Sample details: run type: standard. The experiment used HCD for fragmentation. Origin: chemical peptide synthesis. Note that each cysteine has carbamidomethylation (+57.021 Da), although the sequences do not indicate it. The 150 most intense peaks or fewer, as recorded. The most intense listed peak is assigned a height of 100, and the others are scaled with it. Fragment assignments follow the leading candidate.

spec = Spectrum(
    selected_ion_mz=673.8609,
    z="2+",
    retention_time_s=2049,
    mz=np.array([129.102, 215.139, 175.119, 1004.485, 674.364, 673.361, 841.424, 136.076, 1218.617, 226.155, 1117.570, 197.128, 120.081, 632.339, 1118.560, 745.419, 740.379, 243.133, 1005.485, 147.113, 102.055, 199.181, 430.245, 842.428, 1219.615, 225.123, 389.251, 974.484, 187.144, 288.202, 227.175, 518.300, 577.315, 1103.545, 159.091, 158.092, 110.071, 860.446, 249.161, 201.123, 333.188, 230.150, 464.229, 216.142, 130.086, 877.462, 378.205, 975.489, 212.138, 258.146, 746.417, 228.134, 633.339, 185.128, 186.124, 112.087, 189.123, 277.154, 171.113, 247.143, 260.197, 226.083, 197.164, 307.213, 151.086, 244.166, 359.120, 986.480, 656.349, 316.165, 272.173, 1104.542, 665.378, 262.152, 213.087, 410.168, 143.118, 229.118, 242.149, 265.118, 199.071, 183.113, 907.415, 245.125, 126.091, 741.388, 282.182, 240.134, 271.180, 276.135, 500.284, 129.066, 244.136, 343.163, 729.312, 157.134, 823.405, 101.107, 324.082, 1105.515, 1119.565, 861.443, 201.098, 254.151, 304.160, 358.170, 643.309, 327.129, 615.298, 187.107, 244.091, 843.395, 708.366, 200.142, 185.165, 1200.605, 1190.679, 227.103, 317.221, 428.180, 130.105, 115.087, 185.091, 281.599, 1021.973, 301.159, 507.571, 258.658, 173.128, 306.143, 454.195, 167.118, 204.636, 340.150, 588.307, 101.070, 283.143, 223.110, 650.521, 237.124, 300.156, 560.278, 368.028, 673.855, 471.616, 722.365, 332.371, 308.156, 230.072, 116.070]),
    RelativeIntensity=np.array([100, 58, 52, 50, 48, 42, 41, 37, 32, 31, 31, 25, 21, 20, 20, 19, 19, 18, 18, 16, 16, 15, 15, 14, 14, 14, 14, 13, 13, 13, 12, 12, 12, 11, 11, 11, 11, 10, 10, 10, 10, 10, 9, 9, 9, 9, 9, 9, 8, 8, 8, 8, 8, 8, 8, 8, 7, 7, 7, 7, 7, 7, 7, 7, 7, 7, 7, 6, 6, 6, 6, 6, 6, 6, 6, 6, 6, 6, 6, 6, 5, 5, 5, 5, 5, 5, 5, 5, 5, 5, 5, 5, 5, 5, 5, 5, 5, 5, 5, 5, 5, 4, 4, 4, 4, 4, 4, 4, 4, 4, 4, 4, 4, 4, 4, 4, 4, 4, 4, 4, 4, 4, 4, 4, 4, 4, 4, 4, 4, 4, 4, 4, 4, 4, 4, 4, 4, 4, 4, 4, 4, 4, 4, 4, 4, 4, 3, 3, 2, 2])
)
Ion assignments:
101.107  a1
112.087  imm R-NH3
136.076  imm Y
158.092  y1-NH3
175.119  y1
212.138  b2-H2O
230.150  b2
245.125  y2-NH3
262.152  y2
316.165  y3-NH3
333.188  y3
378.205  int. TIY
410.168  int. YTY-H2O
428.180  int. YTY
464.229  y4
577.315  y5
722.365  y6-H2O
740.379  y6
741.388  y6 iso1
841.424  y7
842.428  y7 iso1
986.480  y8-H2O
1004.485  y8
1005.485  y8 iso1
1117.570  y9
1200.605  y10-H2O
1218.617  y10
1219.615  y10 iso1
Call: KTIYTYIMASR
Posterior probability: 0.99
Molecular formula: C61H99N15O17S
Calculated monoisotopic mass: 1345.7064 Da
Error: +0.6 ppm
Intensity explained: 28%
Bonds covered: 10 of 10
Measured neutral mass: 1345.707 Da